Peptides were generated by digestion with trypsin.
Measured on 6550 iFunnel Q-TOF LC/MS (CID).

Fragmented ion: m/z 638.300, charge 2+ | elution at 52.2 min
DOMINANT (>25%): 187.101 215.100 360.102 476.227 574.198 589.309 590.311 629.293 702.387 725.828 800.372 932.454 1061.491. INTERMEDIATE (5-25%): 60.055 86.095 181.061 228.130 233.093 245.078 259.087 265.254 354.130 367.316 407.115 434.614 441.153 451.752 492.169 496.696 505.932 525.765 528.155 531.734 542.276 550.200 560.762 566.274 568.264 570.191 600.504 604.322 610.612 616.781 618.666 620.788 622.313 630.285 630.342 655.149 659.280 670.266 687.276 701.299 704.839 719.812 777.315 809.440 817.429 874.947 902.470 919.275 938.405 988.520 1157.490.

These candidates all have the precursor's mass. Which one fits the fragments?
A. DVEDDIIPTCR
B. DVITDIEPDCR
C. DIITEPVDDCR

Best fit: A

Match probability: 0.99
Interpreted peaks: y(4) at 476.227, y(5) at 589.309, y(6) at 702.387, y(7) at 817.429, y(8) at 932.454, y(9) at 1061.491, b(2) at 215.100, b(5) at 574.198, b(6) at 687.276, b(7) at 800.372, b(4)-H2O at 441.153, parent-H2O++ at 629.293, internal-EDD at 360.102, Imm-L/I at 86.095